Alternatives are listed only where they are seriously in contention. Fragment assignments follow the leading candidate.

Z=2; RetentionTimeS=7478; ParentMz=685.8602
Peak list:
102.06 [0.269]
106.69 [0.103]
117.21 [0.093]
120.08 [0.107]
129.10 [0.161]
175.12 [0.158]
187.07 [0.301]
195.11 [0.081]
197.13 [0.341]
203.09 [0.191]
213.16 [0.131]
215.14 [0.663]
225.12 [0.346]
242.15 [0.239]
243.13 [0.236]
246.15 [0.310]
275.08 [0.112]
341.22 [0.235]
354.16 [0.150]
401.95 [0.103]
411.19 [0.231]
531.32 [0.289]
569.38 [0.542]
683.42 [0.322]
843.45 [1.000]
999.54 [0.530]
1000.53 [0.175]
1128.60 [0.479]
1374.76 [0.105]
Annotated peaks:
- y1 +R, 175.12
- y2 +A, 246.15
- y5 +PII, 569.38
- y6 +N, 683.42
- y7 +C[Carbamidomethyl], 843.45
- y9 +GV, 999.54
- y10 +E, 1128.60
- b2 +EL, 243.13
- b2-H2O, 225.12
- b3-H2O, 354.16
- b4-H2O, 411.19
- a1, 102.06
- a2, 215.14
- int(EG), 187.07
- int(C[Carbamidomethyl]N), 275.08
Assignment: ELEGVC[Carbamidomethyl]NPIIAR - very high
Error: +2.5 ppm | Intensity explained: 71% | Backbone bonds with an ion: 7 of 11 | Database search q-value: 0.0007 | Precursor neutral mass: 1369.706 Da | Order not fixed by the main ion series: E1-L2, G4-V5, P8-I10

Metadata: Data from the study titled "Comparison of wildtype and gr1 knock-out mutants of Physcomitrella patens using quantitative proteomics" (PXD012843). The sample comes from Physcomitrium patens. Experimental condition: material: protonema; treatment: high light; time: 1 h; mixed genotypes: wild type background (plastid roGFP2 sensor line) and gr1 knockout. The peptides come from proteins digested with trypsin. Fragmentation: HCD; instrument: Q Exactive.